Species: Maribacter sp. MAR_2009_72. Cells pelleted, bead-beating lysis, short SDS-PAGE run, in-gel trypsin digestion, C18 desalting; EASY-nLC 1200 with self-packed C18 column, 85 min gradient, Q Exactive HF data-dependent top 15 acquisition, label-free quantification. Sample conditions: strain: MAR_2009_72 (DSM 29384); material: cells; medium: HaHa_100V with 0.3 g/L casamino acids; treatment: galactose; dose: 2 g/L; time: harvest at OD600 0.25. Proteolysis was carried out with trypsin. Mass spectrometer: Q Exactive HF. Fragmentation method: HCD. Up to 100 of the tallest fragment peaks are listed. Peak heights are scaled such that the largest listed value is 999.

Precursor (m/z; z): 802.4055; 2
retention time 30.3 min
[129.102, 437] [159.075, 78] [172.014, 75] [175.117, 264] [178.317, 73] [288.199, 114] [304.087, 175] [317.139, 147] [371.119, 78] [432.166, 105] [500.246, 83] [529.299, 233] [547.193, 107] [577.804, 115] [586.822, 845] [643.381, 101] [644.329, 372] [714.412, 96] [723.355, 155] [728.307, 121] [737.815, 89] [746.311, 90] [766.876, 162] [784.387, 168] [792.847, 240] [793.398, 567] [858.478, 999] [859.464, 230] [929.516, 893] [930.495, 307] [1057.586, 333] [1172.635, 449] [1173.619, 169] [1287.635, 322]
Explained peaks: 175.117 (y1); 288.199 (y2); 643.381 (y5); 714.412 (y6); 858.478 (y8); 929.516 (y9); 1057.586 (y10); 529.299 (y10++); 1172.635 (y11); 586.822 (y11++); 1287.635 (y12); 644.329 (y12++); 723.355 (y14++); 766.876 (y15++); 159.075 (b2); 317.139 (b4); 432.166 (b5); 547.193 (b6); 746.311 (b8); 577.804 (y11-H2O++); 728.307 (b8-H2O); 793.398 (precursor-H2O++)
Assignment: ASGTN(deam)DKAGSAQNLLR
Estimated probability: 99%
Chemical formula: C64H110N22O26
Mass error: +0.2 ppm
Share of listed intensity explained: 76%
Bond coverage: 11 of 15
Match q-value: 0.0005
Measured neutral mass: 1602.796 Da
Order not fixed by the main ion series: G3-T4, G9-S10, Q12-L14